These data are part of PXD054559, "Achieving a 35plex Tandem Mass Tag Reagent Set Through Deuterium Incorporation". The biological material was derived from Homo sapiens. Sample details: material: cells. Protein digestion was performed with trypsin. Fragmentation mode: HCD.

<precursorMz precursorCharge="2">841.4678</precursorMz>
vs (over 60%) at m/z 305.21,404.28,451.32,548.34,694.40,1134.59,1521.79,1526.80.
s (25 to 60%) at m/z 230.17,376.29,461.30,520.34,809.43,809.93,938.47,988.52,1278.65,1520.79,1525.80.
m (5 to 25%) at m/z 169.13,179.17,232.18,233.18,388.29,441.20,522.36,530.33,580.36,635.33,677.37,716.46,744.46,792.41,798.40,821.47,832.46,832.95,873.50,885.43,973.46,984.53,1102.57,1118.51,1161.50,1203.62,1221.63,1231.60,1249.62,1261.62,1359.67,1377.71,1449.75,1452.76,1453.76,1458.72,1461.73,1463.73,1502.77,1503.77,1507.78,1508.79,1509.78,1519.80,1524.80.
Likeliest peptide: (tmtpro)-VGSPVEDNEK(tmtpro)
Posterior probability: 99%
Modifications: a TMTpro tag on the N-terminus and a TMTpro tag on K10
Chemical formula: C60[13C]14H122N14[15N]4O25
Monoisotopic mass: 1680.9180 Da
Explained intensity: 59%
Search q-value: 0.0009
Protein match: 26S proteasome non-ATPase regulatory subunit 4 (PSMD4, P55036)
Location: 113-122
Observed mass: 1680.921 Da
Fragment matches: tag ion 305.21, a1 376.29, b1 404.28, internal-PVED 441.20, y1 451.32, b2 461.30, a3 520.34, b3-H2O 530.33, b3 548.34, y2 580.36, y3-NH3 677.37, y3 694.40, a5 716.46, b5 744.46, y4-NH3 792.41, y4 809.43, precursor-H2O++ 832.46, precursor-NH3++ 832.95, b6 873.50, y5 938.47, b7 988.52, b8 1102.57, y7 1134.59, y8-H2O 1203.62, y8 1221.63, b9 1231.60, y9-NH3 1261.62, y9 1278.65